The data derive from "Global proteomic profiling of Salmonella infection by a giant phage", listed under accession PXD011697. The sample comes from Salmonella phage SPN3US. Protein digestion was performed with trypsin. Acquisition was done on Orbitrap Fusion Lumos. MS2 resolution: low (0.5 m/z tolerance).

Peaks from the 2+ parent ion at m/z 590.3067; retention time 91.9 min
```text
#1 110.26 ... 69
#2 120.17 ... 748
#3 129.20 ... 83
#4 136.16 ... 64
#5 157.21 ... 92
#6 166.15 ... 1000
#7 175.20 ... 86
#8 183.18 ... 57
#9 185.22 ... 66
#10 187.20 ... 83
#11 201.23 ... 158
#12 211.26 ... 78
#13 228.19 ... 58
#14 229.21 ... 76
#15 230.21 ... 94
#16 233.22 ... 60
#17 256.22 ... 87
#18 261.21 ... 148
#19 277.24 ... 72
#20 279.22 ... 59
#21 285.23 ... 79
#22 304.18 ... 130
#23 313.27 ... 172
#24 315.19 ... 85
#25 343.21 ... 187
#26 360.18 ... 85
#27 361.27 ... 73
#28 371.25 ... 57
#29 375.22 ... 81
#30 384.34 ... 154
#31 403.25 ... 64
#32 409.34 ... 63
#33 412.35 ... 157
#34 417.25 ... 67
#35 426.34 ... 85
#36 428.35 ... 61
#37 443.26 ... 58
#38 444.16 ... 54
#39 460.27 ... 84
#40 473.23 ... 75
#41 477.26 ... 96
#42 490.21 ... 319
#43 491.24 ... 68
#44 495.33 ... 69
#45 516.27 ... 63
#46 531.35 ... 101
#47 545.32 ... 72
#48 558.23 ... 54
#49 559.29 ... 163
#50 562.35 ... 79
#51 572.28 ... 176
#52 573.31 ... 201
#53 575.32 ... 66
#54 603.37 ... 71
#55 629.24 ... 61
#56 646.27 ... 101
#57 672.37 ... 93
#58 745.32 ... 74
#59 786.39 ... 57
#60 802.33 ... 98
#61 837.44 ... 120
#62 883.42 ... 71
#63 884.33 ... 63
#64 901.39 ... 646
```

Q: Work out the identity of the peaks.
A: y1 +F 166.15; y2 +I 279.22; b2 +VG 157.21; b3 +V 256.22; b4 +G 313.27; b5 +V 412.35; b6 +M[Oxidation] 559.29; b7 +L 672.37; b8 +N 786.39; b9 +D 901.39; y2-18 261.21; y4-18 490.21; y5-18 603.37; b9-18 883.42; a2 129.20; a3 228.19; a4 285.23; a5 384.34; a6 531.35; Imm-F 120.17

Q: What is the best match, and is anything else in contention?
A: VGVGVM[Oxidation]LNDIF, probability 99%

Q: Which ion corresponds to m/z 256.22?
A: m/z 256.22: b3, the first 3 residues (VGV), charge 1+.